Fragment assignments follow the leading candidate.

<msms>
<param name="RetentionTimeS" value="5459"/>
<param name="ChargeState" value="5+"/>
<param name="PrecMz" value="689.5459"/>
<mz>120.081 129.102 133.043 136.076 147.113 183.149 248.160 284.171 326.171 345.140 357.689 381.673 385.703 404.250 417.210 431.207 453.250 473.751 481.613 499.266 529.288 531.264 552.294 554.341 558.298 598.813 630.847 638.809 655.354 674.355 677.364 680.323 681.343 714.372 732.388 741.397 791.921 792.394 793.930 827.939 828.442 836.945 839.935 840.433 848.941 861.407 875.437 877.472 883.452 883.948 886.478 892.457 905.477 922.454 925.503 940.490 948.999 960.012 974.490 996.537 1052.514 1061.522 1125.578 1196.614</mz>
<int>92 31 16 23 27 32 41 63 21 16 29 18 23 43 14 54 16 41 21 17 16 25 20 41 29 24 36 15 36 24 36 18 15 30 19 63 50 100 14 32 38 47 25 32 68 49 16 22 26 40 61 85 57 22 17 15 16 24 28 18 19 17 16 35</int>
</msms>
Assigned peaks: [(147.11, "y1 +K"), (248.16, "y2 +T"), (404.25, "y4 +GV"), (677.36, "y6 +C(+57.02)I"), (792.39, "y7 +D"), (905.48, "y8 +I"), (1052.51, "y9 +M(+15.99)"), (680.32, "b5"), (922.45, "b7 +LE"), (630.85, "b10++ +KPI"), (529.29, "b13+++ +PID"), (836.95, "b14++ +S"), (558.30, "b14+++"), (886.48, "b15++ +V"), (960.01, "b16++ +F"), (129.10, "y1-H2O"), (827.94, "b14-H2O++"), (877.47, "b15-H2O++"), (326.17, "internal-PID"), (345.14, "internal-TQD"), (120.08, "imm. F"), (133.04, "imm. C(cam)"), (828.44, "b14-H2O++ 13C")]
Possible peptides:
1. WAREHLEKPIPIDSVFTQDEM(+15.99)IDC(+57.02)IGVTK - 99%
Mods: oxidation on M21 and carbamidomethylation on C24 | Chemical formula: C152H239N39O48S2 | Calculated mass: 3442.6901 Da | Precursor mass error: +0.9 ppm | Bond coverage: 14 of 28 | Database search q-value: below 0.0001 | Protein: 60S ribosomal protein L3 (LOC113506956, A0A7E5WYP5) | Protein positions: 196-224 | Organism: Trichoplusia ni | Neutral mass: 3442.693 Da | Stretches of unproven order: W1-H5, L6-E7, K8-I10, P11-D13, T17-E20, C24-I25, G26-V27

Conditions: Source organism: Trichoplusia ni. Sample details: strain: High Five cells; material: purified recombinant human UBR4/KCMF1/CALM1 complex with copurified insect proteins; extract: HisTrap affinity and size-exclusion purification. The digesting enzyme was trypsin. MS/MS on Orbitrap Exploris 480, fragmentation by HCD.